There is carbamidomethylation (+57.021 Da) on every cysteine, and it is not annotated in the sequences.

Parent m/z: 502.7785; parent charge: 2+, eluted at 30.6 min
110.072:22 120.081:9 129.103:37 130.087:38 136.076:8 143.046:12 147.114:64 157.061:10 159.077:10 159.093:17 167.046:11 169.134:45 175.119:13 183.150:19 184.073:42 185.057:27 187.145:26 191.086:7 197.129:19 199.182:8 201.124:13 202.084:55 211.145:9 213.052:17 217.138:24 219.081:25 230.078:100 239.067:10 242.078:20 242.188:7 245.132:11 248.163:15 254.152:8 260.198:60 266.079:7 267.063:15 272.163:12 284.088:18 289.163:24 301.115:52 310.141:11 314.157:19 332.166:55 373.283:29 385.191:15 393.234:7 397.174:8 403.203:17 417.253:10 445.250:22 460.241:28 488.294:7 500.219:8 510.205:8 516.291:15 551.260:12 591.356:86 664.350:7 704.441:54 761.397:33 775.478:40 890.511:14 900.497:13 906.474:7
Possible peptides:
#1 NDALSMIIK 99%
Calculated mass: 1003.5372 Da
Precursor error: +5.2 ppm
Matched intensity: 61%
Observed mass: 1003.542 Da
Fragment assignments:
129.103,y1-H2O
130.087,y1-NH3
147.114,y1
191.086,int SM-CO
201.124,int LS
202.084,a2
213.052,b2-NH3
217.138,int MI-CO
219.081,int SM
230.078,b2
242.188,y2-H2O
245.132,int MI
254.152,int ALS-H2O
260.198,y2
272.163,int ALS
284.088,b3-NH3
301.115,b3
314.157,int LSM-H2O
332.166,int LSM
373.283,y3
397.174,b4-NH3
403.203,int ALSM
445.250,int LSMI
591.356,y5
704.441,y6
775.478,y7
890.511,y8

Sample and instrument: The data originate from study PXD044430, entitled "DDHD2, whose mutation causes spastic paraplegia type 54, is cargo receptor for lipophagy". Origin (species): Homo sapiens. The sample: strain: 293T; material: cell lysate; genotype: FLAG-DDHD2 overexpression; treatment: oleic acid; extract: anti-FLAG immunoprecipitation. The peptides result from digestion with trypsin. The peptide ions were fragmented by HCD; the mass spectrometer was Orbitrap Fusion Lumos.